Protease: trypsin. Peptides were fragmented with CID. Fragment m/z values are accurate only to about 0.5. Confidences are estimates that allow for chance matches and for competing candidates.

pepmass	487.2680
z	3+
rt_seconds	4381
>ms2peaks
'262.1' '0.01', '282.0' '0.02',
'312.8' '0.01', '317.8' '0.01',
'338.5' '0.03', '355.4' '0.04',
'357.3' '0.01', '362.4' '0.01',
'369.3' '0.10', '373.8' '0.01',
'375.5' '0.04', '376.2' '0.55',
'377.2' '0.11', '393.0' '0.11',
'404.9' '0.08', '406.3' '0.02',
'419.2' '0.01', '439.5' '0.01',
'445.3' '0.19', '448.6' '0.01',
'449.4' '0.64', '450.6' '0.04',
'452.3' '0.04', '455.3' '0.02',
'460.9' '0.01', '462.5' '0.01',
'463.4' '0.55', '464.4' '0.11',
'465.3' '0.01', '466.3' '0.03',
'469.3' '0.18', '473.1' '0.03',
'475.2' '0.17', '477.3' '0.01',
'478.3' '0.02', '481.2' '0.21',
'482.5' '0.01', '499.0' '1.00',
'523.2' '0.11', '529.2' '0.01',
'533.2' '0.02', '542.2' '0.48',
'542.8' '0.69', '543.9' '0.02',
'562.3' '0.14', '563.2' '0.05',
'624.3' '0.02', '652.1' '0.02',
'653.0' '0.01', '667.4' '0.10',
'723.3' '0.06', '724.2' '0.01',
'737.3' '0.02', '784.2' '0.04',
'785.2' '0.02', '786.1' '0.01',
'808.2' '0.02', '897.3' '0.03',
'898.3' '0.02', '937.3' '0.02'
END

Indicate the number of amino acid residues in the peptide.
Its length is 7 residues.

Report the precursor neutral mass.
The m/z less the proton mass (1.00728), all multiplied by 3, is 1458.782 Da.

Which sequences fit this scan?
#1 (+229.16)-M(+15.99)RT(+79.97)AIWK(+229.16) - 99%

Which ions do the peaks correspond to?
y1 = 376.2 | b4^2 = 393.0 | b5^2 = 449.4 | y5-H2O^2 = 455.3 | p-H2O^3 = 481.2 | y6^2 = 542.2 | y2 = 562.3 | y2+i = 563.2

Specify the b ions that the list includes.
b4 and b5.

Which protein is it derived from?
Schizophrenia-and bipolar disorder-associated protein G72 isoform 9 (H6U1H4), residues 1 to 7 (shared; other genes: 1).

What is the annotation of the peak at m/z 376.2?
The peak at m/z 376.2 is y1: the last residue (K), charge 1+.

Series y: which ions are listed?
y1, y2 and y6.